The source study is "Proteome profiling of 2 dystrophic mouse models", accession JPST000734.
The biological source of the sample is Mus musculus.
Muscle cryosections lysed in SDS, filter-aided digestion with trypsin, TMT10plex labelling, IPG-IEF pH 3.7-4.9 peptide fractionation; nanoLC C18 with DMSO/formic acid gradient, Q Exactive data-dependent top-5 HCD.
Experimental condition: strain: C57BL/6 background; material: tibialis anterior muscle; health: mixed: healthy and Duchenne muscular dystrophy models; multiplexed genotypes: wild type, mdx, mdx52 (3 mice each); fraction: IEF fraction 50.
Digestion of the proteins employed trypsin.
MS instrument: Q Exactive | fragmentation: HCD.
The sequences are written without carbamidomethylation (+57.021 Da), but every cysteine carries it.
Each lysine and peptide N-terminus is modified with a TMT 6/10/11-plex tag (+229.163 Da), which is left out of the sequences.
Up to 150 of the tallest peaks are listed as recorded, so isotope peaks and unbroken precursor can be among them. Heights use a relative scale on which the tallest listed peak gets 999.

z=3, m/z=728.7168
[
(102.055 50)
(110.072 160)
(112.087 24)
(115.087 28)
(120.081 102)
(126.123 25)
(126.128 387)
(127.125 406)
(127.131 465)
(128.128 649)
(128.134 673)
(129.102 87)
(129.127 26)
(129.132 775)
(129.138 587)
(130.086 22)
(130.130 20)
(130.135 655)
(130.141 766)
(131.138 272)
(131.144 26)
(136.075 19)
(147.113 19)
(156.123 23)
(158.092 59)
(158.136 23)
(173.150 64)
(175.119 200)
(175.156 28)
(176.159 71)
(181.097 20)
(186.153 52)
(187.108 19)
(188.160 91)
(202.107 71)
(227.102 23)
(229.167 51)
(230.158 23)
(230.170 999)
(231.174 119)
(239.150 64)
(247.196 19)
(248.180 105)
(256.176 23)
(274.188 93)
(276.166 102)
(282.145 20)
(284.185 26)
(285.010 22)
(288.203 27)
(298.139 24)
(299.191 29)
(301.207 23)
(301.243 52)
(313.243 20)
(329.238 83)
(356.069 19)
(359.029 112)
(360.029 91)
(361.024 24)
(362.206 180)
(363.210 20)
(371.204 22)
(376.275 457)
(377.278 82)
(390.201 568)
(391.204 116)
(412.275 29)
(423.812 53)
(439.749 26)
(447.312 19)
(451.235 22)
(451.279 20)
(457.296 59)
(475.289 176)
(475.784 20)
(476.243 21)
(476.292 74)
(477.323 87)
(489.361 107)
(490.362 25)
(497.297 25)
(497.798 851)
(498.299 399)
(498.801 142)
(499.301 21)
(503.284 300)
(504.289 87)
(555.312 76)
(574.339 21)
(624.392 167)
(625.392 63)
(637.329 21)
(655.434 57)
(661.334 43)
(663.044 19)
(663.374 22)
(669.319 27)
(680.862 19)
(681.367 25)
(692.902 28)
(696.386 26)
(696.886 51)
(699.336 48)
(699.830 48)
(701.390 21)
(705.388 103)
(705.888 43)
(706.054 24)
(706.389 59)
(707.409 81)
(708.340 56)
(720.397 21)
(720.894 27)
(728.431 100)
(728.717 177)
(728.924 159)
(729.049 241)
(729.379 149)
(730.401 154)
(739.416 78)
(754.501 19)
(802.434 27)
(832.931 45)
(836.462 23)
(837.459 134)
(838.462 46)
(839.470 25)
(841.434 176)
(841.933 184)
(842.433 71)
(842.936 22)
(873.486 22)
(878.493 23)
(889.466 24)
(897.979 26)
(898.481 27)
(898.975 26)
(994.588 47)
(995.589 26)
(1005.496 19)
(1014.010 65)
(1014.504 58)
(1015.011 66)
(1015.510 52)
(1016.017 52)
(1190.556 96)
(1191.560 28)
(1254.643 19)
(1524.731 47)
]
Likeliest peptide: CIPTTSGEDVRDFTK
Posterior probability: 99%
Mods: only the fixed ones; Molecular formula: C88[13C]8H156N22[15N]2O31S; Calculated mass: 2183.1298 Da; Error: -0.6 ppm; Backbone bonds with an ion: 11 of 14; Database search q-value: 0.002; Protein match: Utrophin (Utrn, E9Q6R7); Protein's organism: Mus musculus; Measured neutral mass: 2183.129 Da
Peak annotations:
- 102.055: imm. E
- 112.087: imm. R-NH3
- 120.081: imm. F
- 126.123: tag reporter
- 126.128: tag reporter
- 127.125: tag reporter
- 127.131: tag reporter
- 128.128: tag reporter
- 128.134: tag reporter
- 129.127: tag reporter
- 129.132: tag reporter
- 129.138: tag reporter
- 130.130: tag reporter
- 130.135: tag reporter
- 130.141: tag reporter
- 131.138: tag reporter
- 131.144: tag reporter
- 230.158: y2-H2O++
- 230.170: cleaved tag
- 231.174: cleaved tag iso1
- 256.176: internal VR
- 362.206: a1+
- 363.210: a1+ iso1
- 371.204: internal DVR
- 376.275: y1+
- 377.278: y1+ iso1
- 390.201: b1+
- 391.204: b1+ iso1
- 439.749: y5-NH3++
- 475.289: a2+
- 476.292: a2+ iso1
- 477.323: y2+
- 497.798: y6++
- 498.299: y6++ iso1
- 498.801: y6++ iso2
- 499.301: y6++ iso3
- 503.284: b2+
- 504.289: b2+ iso1
- 555.312: y7++
- 624.392: y3+
- 625.392: y3+ iso1
- 701.390: b4+
- 728.717: precursor+++
- 729.049: precursor+++ iso1
- 729.379: precursor+++ iso2
- 739.416: y4+
- 802.434: b5+
- 841.434: y13++
- 841.933: y13++ iso1
- 842.433: y13++ iso2
- 842.936: y13++ iso3
- 878.493: y5-NH3+
- 889.466: b6+
- 897.979: y14++
- 898.481: y14++ iso1
- 898.975: y14++ iso2
- 994.588: y6+
- 995.589: y6+ iso1
- 1190.556: b9+
- 1191.560: b9+ iso1